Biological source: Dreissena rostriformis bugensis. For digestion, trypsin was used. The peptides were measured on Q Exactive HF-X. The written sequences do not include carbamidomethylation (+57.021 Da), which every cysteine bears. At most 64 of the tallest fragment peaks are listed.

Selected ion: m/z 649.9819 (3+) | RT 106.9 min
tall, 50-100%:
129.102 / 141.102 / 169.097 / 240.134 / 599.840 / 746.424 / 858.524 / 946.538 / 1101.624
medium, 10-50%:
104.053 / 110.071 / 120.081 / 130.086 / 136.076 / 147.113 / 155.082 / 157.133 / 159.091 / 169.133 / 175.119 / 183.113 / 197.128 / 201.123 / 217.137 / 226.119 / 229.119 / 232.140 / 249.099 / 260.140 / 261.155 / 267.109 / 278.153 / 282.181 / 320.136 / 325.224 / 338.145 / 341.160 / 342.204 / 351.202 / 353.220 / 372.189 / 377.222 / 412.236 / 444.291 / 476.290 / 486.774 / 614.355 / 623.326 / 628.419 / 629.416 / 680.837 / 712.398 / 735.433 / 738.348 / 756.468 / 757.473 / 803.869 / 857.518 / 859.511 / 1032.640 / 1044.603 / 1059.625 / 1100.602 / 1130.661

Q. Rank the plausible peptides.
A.
- LDLMDDGTDAREILENK	confident, 99%

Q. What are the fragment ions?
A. 104.05: M immonium | 129.10: y1-18 | 130.09: y1-17 | 147.11: y1 | 201.12: a2 | 229.12: b2 | 261.16: y2 | 342.20: b3 | 372.19: y3-18 | 486.77: y8^2 | 623.33: y11^2 | 680.84: y12^2 | 738.35: y13^2 | 803.87: y14^2